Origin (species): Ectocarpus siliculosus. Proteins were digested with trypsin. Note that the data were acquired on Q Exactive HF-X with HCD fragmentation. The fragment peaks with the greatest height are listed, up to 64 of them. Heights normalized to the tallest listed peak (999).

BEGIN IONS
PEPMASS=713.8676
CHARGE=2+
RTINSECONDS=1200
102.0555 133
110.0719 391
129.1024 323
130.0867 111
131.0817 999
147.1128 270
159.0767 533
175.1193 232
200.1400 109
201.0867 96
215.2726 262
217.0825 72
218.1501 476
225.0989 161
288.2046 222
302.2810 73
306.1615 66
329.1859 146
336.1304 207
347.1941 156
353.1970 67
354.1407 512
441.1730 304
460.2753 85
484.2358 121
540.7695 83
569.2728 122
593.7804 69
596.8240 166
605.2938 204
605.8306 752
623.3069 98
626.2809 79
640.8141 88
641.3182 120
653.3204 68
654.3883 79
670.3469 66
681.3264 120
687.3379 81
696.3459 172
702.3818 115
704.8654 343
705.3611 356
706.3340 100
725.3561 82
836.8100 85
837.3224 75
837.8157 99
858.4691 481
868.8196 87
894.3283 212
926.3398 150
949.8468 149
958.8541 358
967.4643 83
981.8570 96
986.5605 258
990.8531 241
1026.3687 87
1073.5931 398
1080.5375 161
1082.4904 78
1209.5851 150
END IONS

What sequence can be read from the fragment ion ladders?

A neutral mass of 1425.721 Da follows from the precursor at m/z 713.8676 with charge 2+.

Take water plus a proton (19.018) as the start and read the y series from the C-terminus:
y1 147.1128: +128.0950 = K
y2 218.1501: +71.0373 = A
y3 347.1941: +129.0440 = E
y4 460.2753: +113.0812 = L/I
y? 702.3818: +242.1065 = maybe N + Q; order not shown
y? 858.4691: +156.0873 = maybe R, or G + V; order not shown
y? 986.5605: +128.0914 = K
y? 1073.5931: +87.0326 = S
From the last y ion up to MH+: 353.13 = a stretch that the mass alone does not identify

The b-ion series, read from the N-terminus, with a start of 1.007 (one proton):
b2 217.0825: +216.0752 = maybe D + T, or E + S; order not shown
b3 354.1407: +137.0582 = H
b4 441.1730: +87.0323 = S
b5 569.2728: +128.0998 = K
b6 626.2809: +57.0081 = G
b7 725.3561: +99.0752 = V
b? 967.4643: +242.1082 = maybe E + L/I, or N + Q; order not shown
b? 1080.5375: +113.0732 = L/I
b? 1209.5851: +129.0476 = E
Whole peptide (MH+, less water) minus the last b ion: 199.13 = maybe A + K; order not shown

These steps get as far as (216.0752 Da)HSKGV(242.1082 Da)LEAK, leaving the gaps open. Each L may be isoleucine.

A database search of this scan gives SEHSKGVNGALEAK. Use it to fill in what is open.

216.0752 = SE (calculated 216.075)
242.1082 = NGA (calculated 242.102)
Its calculated mass is 1425.721 Da, and the precursor gives 1425.721.

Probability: 99%
Fragment ions: 102.0555 -> immonium E; 110.0719 -> immonium H; 129.1024 -> y1-H2O; 130.0867 -> y1-NH3; 147.1128 -> y1; 200.1400 -> y2-H2O; 201.0867 -> int(EA); 217.0825 -> b2; 218.1501 -> y2; 225.0989 -> int(HS); 329.1859 -> y3-H2O; 336.1304 -> b3-H2O; 347.1941 -> y3; 354.1407 -> b3; 441.1730 -> b4; 460.2753 -> y4; 484.2358 -> b10 2+; 540.7695 -> b11 2+; 569.2728 -> b5; 596.8240 -> y12-H2O 2+; 605.2938 -> b12 2+; 605.8306 -> y12 2+; 626.2809 -> b6; 640.8141 -> b13 2+; 641.3182 -> b13 2+ isotope; 670.3469 -> y13 2+; 702.3818 -> y7; 704.8654 -> precursor-H2O 2+; 705.3611 -> precursor-NH3 2+; 725.3561 -> b7; 858.4691 -> y9; 967.4643 -> b10; 986.5605 -> y10; 1073.5931 -> y11; 1080.5375 -> b11; 1209.5851 -> b12